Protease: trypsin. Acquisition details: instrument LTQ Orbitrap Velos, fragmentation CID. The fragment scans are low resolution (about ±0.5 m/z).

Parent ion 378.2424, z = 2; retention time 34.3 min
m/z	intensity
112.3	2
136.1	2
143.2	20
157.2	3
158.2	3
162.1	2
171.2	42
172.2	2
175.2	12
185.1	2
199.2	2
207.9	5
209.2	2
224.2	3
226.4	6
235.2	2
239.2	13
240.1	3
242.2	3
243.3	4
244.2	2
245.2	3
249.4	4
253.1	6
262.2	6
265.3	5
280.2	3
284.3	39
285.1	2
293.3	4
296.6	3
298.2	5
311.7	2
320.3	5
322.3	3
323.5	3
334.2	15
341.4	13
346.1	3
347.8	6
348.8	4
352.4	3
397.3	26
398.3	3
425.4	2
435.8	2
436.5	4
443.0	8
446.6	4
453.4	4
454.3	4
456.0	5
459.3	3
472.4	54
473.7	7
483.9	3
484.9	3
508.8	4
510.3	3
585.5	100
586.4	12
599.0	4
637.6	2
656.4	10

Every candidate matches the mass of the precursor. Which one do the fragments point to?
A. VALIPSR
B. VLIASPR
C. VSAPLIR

A; VALIPSR. The matched b and y ions number 9 for A, 4 for B and 4 for C.

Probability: 0.98
Fragment matches: {"175.2": "y1", "262.2": "y2", "472.4": "y4", "585.5": "y5", "656.4": "y6", "171.2": "b2", "284.3": "b3", "397.3": "b4", "157.2": "y1-H2O", "143.2": "a2", "398.3": "b4 M+1", "586.4": "y5 M+1"}